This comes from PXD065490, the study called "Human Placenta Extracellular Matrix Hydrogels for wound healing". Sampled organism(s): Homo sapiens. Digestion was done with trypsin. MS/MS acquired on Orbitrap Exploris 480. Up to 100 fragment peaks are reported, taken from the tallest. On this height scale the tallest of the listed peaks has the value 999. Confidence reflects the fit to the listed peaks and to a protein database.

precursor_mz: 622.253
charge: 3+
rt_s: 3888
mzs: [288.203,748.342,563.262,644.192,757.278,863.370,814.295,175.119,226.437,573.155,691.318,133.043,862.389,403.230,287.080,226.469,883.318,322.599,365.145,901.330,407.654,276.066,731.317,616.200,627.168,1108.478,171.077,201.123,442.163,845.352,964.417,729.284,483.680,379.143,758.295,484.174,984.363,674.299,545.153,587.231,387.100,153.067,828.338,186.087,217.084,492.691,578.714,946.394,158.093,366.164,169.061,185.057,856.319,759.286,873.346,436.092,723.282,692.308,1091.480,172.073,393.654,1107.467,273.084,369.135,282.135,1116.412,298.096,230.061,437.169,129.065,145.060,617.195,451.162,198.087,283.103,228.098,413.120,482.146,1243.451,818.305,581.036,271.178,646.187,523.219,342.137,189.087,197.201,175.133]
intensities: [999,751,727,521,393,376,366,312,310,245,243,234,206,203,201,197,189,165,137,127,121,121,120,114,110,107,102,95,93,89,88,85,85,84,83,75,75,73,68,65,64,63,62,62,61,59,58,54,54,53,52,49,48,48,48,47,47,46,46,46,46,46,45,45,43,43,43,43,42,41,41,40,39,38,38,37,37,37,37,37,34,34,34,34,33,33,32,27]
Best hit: C(+57.02)DC(+57.02)HALGSTN(+0.98)GQC(+57.02)DIR (99%)
Modified residues: carbamidomethylation on C1, carbamidomethylation on C3, deamidation on N10 and carbamidomethylation on C13
Protein match: Laminin subunit gamma-1 (LAMC1, P11047)
Location: 935-950
Protein's organism: Homo sapiens
Neutral mass: 1863.737 Da
Ion assignments: 133.043 a_1+, 145.060 int GS, 158.093 y_1-NH3+, 171.077 int ST-H2O, 175.119 y_1+, 186.087 int GQ, 189.087 int ST, 217.084 int TN(+0.98), 271.178 y_2-NH3+, 276.066 b_2+, 282.135 y_4++, 287.080 b_4++, 288.203 y_2+, 298.096 int C(+57.02)H, 322.599 b_5++, 366.164 y_6-NH3++, 369.135 int C(+57.02)HA, 379.143 b_6++, 403.230 y_3+, 407.654 b_7++, 436.092 b_3+, 442.163 b_8-H2O++, 451.162 b_8++, 492.691 b_9-H2O++, 563.262 y_4+, 573.155 b_4+, 578.714 b_11-H2O++, 616.200 a_5+, 644.192 b_5+, 674.299 y_5-NH3+, 691.318 y_5+, 729.284 a_6+, 731.317 y_6-NH3+, 748.342 y_6+, 757.278 b_6+, 814.295 b_7+, 845.352 y_7-H2O+, 863.370 y_7+, 883.318 b_8-H2O+, 901.330 b_8+, 946.394 y_8-H2O+, 964.417 y_8+, 984.363 b_9-H2O+, 1108.478 y_10+